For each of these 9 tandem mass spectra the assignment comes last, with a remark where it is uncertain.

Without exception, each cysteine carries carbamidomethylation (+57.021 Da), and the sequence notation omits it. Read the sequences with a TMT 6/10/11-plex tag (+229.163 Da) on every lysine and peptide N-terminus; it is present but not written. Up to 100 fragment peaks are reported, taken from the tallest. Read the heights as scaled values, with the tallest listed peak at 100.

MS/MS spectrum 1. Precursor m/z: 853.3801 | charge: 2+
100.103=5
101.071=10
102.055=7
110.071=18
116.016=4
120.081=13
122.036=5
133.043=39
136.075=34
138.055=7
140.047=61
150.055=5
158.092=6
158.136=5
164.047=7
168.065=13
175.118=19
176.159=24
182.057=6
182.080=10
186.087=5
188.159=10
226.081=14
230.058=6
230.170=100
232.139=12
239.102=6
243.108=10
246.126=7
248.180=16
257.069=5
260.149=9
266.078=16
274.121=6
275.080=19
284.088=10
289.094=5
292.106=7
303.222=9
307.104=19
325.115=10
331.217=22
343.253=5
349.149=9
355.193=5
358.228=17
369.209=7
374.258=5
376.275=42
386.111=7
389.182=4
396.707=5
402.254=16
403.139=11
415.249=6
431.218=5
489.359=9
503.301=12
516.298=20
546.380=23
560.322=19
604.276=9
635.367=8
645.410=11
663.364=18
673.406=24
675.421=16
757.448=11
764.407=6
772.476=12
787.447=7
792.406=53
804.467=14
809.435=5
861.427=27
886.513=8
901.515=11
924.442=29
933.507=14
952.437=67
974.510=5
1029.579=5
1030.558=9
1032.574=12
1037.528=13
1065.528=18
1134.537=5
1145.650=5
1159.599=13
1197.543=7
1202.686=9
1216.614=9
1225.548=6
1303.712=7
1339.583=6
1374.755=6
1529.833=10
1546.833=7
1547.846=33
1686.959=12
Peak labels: [(182.08, "y1+ +Y"), (239.10, "y2+ +G"), (358.23, "b1+ +Q"), (415.25, "b2+ +G"), (516.30, "b3+ +T"), (663.36, "b4+ +F"), (792.41, "b5+ +E"), (952.44, "b6+ +C"), (1065.53, "b7+ +I"), (1225.55, "b8+ +C"), (1339.58, "b9+ +N"), (349.15, "y3-H2O+"), (635.37, "a4+"), (764.41, "a5+"), (924.44, "a6+"), (1037.53, "a7+"), (101.07, "immonium Q"), (102.06, "immonium E"), (120.08, "immonium F"), (133.04, "immonium C(cam)"), (136.08, "immonium Y"), (230.17, "tag ion")]
Call: QGTFECICNQGY
Confidence in the match: 0.99

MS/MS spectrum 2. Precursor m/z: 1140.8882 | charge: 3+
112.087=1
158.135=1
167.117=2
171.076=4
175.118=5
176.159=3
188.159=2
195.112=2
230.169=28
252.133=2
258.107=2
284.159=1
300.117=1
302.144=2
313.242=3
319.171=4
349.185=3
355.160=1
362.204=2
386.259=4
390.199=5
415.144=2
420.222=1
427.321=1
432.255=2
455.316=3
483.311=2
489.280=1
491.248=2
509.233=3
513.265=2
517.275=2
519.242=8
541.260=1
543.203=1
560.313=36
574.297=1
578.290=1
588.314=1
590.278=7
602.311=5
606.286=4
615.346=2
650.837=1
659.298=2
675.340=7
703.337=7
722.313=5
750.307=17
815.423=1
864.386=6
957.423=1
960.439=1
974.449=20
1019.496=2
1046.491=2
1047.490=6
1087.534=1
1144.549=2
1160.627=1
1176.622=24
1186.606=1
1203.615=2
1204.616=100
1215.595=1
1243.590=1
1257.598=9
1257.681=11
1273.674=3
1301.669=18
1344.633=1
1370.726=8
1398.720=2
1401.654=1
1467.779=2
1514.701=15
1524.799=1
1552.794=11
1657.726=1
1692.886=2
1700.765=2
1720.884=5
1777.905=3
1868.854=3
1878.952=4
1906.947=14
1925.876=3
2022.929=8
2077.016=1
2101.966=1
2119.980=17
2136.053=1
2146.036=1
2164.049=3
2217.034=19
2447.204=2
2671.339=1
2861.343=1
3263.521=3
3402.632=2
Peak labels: [(175.12, "y1+ +R"), (319.17, "y3+ +GS"), (432.26, "y4+ +I"), (560.31, "y6+ +GA"), (675.34, "y7+ +D"), (974.45, "y10+ +P(ox)GE"), (1087.53, "y11+ +L"), (1144.55, "y12+ +G"), (1257.60, "y13+ +P(ox)"), (1344.63, "y14+ +S"), (1401.65, "y15+ +G"), (1514.70, "y16+ +P(ox)"), (1700.77, "y18+ +GE"), (1868.85, "y20+ +PA"), (1925.88, "y21+ +G"), (2022.93, "y22+ +P"), (2119.98, "y23+ +P"), (2217.03, "y24+ +P"), (2671.34, "y26+ +PK"), (390.20, "b1+ +C"), (519.24, "b2+ +E"), (590.28, "b3+ +A"), (750.31, "b4+ +C"), (1204.62, "b6+ +PK"), (1301.67, "b7+ +P"), (1398.72, "b8+ +P"), (1552.79, "b10+ +PG"), (1720.88, "b12+ +PA"), (1777.91, "b13+ +G"), (1906.95, "b14+ +E"), (2077.02, "b16+ +P(ox)G"), (2164.05, "b17+ +S"), (2447.20, "b20+ +P(ox)GL"), (2861.34, "b24+"), (302.14, "y3-NH3+"), (957.42, "y10-NH3+"), (2101.97, "y23-H2O+"), (1186.61, "b6-H2O+"), (2146.04, "b17-H2O+"), (1215.60, "b20-NH3++"), (362.20, "a1+"), (491.25, "a2+"), (722.31, "a4+"), (1176.62, "a6+"), (1273.67, "a7+"), (1370.73, "a8+"), (1524.80, "a10+"), (1692.89, "a12+"), (1878.95, "a14+"), (2136.05, "a17+"), (167.12, "int PP-CO"), (171.08, "int P(ox)G"), (195.11, "int PP"), (252.13, "int PPG"), (258.11, "int AGE"), (284.16, "int P(ox)GL"), (300.12, "int GEP(ox)"), (349.19, "int PPPG"), (355.16, "int PAGE"), (415.14, "int P(ox)GED"), (420.22, "int PPGPA"), (427.32, "int PK-CO"), (455.32, "int PK"), (509.23, "int PGPAGE"), (517.28, "int PPPGPA"), (541.26, "int P(ox)GSP(ox)GL"), (543.20, "int P(ox)GEDGA"), (615.35, "int CPK"), (112.09, "immonium R-NH3"), (230.17, "tag ion")]
Call: CEACPKPPPGPAGEP(ox)GSP(ox)GLP(ox)GEDGAIGSR
Confidence in the match: 0.75
Could also be: another sequence or form (confidence 0.25)

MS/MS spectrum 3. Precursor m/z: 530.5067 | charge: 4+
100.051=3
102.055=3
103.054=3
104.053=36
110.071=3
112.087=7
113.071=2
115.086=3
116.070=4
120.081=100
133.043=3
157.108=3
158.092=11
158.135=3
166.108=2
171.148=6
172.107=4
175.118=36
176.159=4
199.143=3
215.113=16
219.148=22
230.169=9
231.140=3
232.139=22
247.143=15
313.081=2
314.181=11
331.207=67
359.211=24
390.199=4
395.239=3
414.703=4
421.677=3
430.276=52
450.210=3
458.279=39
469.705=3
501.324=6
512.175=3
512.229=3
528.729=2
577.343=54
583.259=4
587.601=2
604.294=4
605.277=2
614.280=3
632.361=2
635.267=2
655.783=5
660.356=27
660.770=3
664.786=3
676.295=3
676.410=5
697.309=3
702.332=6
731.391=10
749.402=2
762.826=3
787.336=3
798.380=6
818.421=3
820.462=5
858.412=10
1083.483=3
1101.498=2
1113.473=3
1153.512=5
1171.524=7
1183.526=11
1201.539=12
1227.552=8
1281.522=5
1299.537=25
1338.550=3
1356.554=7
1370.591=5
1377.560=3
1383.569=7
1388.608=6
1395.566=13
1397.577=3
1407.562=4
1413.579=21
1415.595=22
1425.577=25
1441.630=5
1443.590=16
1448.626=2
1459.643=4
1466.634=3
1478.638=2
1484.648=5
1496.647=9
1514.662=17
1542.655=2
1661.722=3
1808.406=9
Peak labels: [(175.12, "y1+ +R"), (232.14, "y2+ +G"), (331.21, "y3+ +V"), (166.11, "y3++"), (430.28, "y4+ +V"), (577.34, "y5+ +F"), (676.41, "y6+ +V"), (820.46, "y8+ +GS"), (1388.61, "y14+"), (1459.64, "y15+ +A"), (1661.72, "y17+ +AM"), (359.21, "b1+ +E"), (458.28, "b2+ +V"), (660.36, "b4+ +AM"), (731.39, "b5+ +A"), (818.42, "b6+ +S"), (1113.47, "b9+ +AE(k)G"), (1299.54, "b11+ +AD"), (1356.55, "b12+ +G"), (1443.59, "b13+ +S"), (1542.66, "b14+ +V"), (157.11, "y1-H2O+"), (158.09, "y1-NH3+"), (215.11, "y2-NH3+"), (314.18, "y3-NH3+"), (1370.59, "y14-H2O+"), (1441.63, "y15-H2O+"), (787.34, "y16-NH3++"), (1281.52, "b11-H2O+"), (1338.55, "b12-H2O+"), (1425.58, "b13-H2O+"), (501.32, "a3+"), (632.36, "a4+"), (1415.60, "a13+"), (1514.66, "a14+"), (171.15, "int VV-CO"), (199.14, "int VV"), (219.15, "int VF-CO"), (247.14, "int VF"), (102.06, "immonium E"), (104.05, "immonium M"), (112.09, "immonium R-NH3"), (120.08, "immonium F"), (230.17, "tag ion")]
Call: EVAMASAEGADGSVFVVGR + a potassium ion in place of a proton (+37.956 Da) (site open)
Confidence in the match: 0.90

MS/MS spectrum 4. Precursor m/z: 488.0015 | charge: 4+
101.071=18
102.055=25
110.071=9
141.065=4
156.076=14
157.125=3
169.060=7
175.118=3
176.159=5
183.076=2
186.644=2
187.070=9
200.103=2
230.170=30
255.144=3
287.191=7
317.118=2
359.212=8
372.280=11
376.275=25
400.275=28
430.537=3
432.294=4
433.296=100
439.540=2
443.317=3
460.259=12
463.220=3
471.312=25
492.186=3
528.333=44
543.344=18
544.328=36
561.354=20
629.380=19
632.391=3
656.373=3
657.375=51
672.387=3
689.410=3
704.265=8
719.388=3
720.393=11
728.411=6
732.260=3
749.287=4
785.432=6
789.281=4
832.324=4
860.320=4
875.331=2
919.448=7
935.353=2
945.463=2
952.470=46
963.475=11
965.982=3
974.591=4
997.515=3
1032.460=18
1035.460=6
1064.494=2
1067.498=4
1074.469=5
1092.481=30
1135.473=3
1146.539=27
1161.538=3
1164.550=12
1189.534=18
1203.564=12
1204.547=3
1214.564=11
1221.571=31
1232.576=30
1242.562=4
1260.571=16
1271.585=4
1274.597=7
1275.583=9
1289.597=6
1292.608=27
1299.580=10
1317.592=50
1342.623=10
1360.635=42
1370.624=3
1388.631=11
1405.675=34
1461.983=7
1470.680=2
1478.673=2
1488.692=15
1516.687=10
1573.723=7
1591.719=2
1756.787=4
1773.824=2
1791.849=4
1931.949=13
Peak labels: [(376.28, "y1+ +K"), (433.30, "y2+ +G"), (561.35, "y3+ +Q"), (632.39, "y4+ +A"), (689.41, "y5+ +G"), (1067.50, "y9+"), (1164.55, "y10+ +P"), (1221.57, "y11+ +G"), (1292.61, "y12+ +A"), (1478.67, "y14+ +GE"), (287.19, "b1+ +G"), (400.28, "b2+ +I"), (471.31, "b3+ +A"), (528.33, "b4+ +G"), (657.38, "b5+ +E"), (728.41, "b6+ +A"), (785.43, "b7+ +G"), (1035.46, "b9+ +PD(ca)"), (1092.48, "b10+ +G"), (1189.53, "b11+ +P"), (1260.57, "b12+ +A"), (1317.59, "b13+ +G"), (1388.63, "b14+ +A"), (1516.69, "b15+ +Q"), (543.34, "y3-H2O+"), (544.33, "y3-NH3+"), (672.39, "y5-NH3+"), (1146.54, "y10-H2O+"), (1203.56, "y11-H2O+"), (1204.55, "y11-NH3+"), (1274.60, "y12-H2O+"), (1275.58, "y12-NH3+"), (1074.47, "b10-H2O+"), (1242.56, "b12-H2O+"), (1299.58, "b13-H2O+"), (1370.62, "b14-H2O+"), (372.28, "a2+"), (443.32, "a3+"), (629.38, "a5+"), (1161.54, "a11+"), (1232.58, "a12+"), (1289.60, "a13+"), (1360.64, "a14+"), (1488.69, "a15+"), (169.06, "int GE-H2O"), (187.07, "int GE"), (200.10, "int AQ"), (101.07, "immonium Q"), (102.06, "immonium E"), (230.17, "tag ion")]
Call: GIAGEAGPDGPAGAQGK with a calcium ion in place of two protons (+37.947 Da); the site is not settled
Confidence in the match: 0.90

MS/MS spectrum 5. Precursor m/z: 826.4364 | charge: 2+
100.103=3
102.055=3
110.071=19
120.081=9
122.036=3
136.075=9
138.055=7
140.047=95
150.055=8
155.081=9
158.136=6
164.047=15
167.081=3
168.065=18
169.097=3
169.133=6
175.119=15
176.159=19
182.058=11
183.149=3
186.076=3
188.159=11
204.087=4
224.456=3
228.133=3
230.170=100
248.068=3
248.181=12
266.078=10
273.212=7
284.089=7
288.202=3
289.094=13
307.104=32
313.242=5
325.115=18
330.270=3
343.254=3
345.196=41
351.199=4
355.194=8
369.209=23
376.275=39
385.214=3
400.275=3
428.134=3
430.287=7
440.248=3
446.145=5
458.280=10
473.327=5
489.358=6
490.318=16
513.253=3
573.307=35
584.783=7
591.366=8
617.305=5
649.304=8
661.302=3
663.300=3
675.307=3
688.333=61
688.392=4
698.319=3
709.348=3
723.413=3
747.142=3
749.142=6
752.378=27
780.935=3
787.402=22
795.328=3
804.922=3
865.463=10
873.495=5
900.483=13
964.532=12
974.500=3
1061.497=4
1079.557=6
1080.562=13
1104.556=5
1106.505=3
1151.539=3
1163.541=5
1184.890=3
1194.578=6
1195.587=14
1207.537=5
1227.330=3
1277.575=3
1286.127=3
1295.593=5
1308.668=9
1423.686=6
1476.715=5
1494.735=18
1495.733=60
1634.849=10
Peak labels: [(376.28, "y1+ +K"), (752.38, "y4+ +CTN(deam)"), (865.46, "y5+ +I"), (964.53, "y6+ +V"), (1079.56, "y7+ +D"), (1194.58, "y8+ +D"), (345.20, "b1+ +D"), (458.28, "b2+ +I"), (573.31, "b3+ +D"), (688.33, "b4+ +D"), (787.40, "b5+ +V"), (900.48, "b6+ +I"), (430.29, "a2+"), (230.17, "tag ion")]
Call: DIDDVICTN(deam)K
Confidence in the match: 0.40
Could also be: another sequence or form (confidence 0.60)

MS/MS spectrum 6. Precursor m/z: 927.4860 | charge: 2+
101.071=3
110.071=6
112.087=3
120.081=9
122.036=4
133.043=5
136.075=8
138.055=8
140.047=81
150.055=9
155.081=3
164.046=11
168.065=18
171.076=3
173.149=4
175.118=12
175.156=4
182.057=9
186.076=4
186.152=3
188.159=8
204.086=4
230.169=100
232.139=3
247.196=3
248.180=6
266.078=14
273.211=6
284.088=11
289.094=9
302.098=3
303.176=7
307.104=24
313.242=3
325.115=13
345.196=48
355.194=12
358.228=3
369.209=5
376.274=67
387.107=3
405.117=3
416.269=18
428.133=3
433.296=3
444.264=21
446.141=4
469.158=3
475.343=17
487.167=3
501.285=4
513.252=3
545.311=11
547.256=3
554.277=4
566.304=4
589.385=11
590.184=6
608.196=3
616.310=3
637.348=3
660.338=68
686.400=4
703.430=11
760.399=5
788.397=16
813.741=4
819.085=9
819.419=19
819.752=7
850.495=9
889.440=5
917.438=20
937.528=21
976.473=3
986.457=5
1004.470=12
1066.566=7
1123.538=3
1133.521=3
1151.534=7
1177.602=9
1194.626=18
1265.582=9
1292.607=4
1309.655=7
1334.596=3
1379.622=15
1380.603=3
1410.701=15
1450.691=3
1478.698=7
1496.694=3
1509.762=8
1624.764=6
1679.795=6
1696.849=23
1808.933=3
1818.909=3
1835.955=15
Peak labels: [(376.27, "y1+ +K"), (475.34, "y2+ +V"), (589.39, "y3+ +N"), (703.43, "y4+ +N"), (850.50, "y5+ +F"), (937.53, "y6+ +S"), (1066.57, "y7+ +E"), (1194.63, "y8+ +Q"), (1309.66, "y9+ +D"), (1410.70, "y10+ +T"), (1509.76, "y11+ +V"), (345.20, "b1+ +D"), (444.26, "b2+ +V"), (545.31, "b3+ +T"), (660.34, "b4+ +D"), (788.40, "b5+ +Q"), (917.44, "b6+ +E"), (1004.47, "b7+ +S"), (1151.53, "b8+ +F"), (1265.58, "b9+ +N"), (1379.62, "b10+ +N"), (1478.70, "b11+ +V"), (686.40, "y4-NH3+"), (1177.60, "y8-NH3+"), (986.46, "b7-H2O+"), (1133.52, "b8-H2O+"), (416.27, "a2+"), (760.40, "a5+"), (889.44, "a6+"), (976.47, "a7+"), (1123.54, "a8+"), (1450.69, "a11+"), (101.07, "immonium Q"), (120.08, "immonium F"), (230.17, "tag ion")]
Call: DVTDQESFNNVK
Confidence in the match: 0.99

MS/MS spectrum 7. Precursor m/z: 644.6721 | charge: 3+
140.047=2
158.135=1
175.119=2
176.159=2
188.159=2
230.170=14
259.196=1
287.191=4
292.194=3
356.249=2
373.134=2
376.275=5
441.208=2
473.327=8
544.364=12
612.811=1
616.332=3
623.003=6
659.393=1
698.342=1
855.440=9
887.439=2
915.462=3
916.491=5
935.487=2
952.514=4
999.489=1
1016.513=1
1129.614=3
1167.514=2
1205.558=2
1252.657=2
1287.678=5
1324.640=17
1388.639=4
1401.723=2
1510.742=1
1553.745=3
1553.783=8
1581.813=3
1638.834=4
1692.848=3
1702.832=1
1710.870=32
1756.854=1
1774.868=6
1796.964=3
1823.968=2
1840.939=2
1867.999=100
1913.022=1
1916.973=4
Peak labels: [(376.28, "y1+ +K"), (473.33, "y2+ +P"), (544.36, "y3+ +A"), (659.39, "y4+ +D"), (916.49, "y7+ +P(ox)GS"), (1129.61, "y9+ +GR"), (1401.72, "y12+ +GNT"), (287.19, "b1+ +G"), (1016.51, "b8+"), (1388.64, "b12+"), (1581.81, "y14-CH4SO+"), (952.51, "b8-CH4SO+"), (999.49, "b8-NH3+"), (1324.64, "b12-CH4SO+"), (259.20, "a1+"), (356.25, "a2+"), (230.17, "tag ion")]
Call: GPM(ox)GNTGRP(ox)GSDAPK
Confidence in the match: 0.55
Could also be: GP(ox)MGNTGRP(ox)GSDAPK (confidence 0.15); another sequence or form (confidence 0.30)

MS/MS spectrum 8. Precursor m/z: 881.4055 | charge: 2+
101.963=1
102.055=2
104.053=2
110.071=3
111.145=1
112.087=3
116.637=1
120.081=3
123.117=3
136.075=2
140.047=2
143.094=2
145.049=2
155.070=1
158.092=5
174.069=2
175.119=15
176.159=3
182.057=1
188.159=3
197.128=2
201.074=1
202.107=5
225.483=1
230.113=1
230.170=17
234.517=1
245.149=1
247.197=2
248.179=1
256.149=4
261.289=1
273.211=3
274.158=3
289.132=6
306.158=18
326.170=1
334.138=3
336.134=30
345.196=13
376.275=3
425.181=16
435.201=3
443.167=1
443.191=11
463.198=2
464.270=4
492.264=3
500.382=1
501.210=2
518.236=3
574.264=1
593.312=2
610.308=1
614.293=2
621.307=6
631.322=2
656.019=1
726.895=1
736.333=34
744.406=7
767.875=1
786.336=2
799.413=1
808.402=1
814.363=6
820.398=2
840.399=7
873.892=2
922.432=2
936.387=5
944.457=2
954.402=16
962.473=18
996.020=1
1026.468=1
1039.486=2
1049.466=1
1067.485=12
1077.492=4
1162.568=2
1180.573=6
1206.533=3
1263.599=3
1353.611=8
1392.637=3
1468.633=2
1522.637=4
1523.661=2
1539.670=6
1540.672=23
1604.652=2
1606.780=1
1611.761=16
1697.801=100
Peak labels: [(175.12, "y1+ +R"), (306.16, "y2+ +M"), (435.20, "y3+ +E"), (808.40, "y6+ +LLM(ox)"), (1026.47, "y7+ +W(diox)"), (345.20, "b1+ +D"), (492.26, "b2+ +F"), (621.31, "b3+ +E"), (736.33, "b4+ +D"), (954.40, "b5+ +W(diox)"), (1067.49, "b6+ +L"), (1180.57, "b7+ +L"), (158.09, "y1-NH3+"), (289.13, "y2-NH3+"), (518.24, "y4-CH4SO+"), (631.32, "y5-CH4SO+"), (744.41, "y6-CH4SO+"), (962.47, "y7-CH4SO+"), (1353.61, "y10-CH4SO+"), (936.39, "b5-H2O+"), (1049.47, "b6-H2O+"), (1162.57, "b7-H2O+"), (1263.60, "b8-CH4SO+"), (464.27, "a2+"), (593.31, "a3+"), (1039.49, "a6+"), (102.06, "immonium E"), (104.05, "immonium M"), (112.09, "immonium R-NH3"), (120.08, "immonium F"), (230.17, "tag ion")]
Call: DFEDW(diox)LLM(ox)EMR
Confidence in the match: 0.90

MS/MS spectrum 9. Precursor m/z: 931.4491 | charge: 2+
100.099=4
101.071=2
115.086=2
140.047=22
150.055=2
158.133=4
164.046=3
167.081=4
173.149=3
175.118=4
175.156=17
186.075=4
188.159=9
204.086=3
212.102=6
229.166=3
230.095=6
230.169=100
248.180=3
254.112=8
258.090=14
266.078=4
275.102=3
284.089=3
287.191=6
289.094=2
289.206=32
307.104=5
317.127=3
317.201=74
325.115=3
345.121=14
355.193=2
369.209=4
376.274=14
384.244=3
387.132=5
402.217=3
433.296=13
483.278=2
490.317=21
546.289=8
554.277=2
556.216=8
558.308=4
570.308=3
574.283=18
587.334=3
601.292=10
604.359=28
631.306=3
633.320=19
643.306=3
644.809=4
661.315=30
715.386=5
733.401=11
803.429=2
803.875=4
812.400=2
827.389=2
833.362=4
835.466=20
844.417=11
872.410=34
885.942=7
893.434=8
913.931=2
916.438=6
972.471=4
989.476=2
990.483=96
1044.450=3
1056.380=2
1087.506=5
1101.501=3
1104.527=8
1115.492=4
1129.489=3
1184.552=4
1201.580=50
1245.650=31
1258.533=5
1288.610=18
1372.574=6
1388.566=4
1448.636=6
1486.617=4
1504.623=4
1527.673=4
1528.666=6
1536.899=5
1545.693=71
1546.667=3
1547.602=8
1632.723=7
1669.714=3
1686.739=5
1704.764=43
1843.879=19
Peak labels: -
Call: no reliable match

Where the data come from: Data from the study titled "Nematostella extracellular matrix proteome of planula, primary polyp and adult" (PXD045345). Biological source: Nematostella vectensis. The study defines the extracellular matrix proteome (matrisome) of the sea anemone Nematostella vectensis and how it changes across life stages. Decellularized mesoglea from planula larvae (3 dpf), primary polyps (10 dpf) and adults was analysed in biological triplicates by TMT9plex quantitative proteomics with high pH fractionation. The sample was digested using trypsin. Analysis was carried out on Q Exactive.